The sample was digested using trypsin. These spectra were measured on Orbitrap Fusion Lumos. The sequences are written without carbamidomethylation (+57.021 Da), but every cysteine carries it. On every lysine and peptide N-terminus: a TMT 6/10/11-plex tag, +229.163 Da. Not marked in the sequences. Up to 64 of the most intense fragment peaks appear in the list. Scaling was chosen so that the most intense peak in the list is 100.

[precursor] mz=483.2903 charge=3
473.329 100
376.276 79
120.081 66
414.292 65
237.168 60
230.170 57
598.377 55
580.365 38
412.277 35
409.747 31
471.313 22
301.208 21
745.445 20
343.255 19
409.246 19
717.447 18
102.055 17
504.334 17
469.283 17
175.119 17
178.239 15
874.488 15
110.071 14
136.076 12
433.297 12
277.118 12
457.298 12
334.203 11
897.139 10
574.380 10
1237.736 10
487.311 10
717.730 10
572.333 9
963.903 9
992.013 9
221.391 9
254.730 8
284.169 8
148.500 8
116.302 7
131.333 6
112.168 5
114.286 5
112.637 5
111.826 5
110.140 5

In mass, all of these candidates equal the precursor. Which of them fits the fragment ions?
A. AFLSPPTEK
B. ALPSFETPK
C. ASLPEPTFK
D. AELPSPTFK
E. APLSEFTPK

B fits best.

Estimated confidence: 99%
Ions assigned: imm(E) (102.055); imm(F) (120.081); tag ion (230.170); y2^2+ (237.168); int(FE) (277.118); b1 (301.208); y1 (376.276); b2 (414.292); y2 (473.329); y3 (574.380); b4-H2O (580.365); b4 (598.377); a5 (717.447); b5 (745.445); b6 (874.488)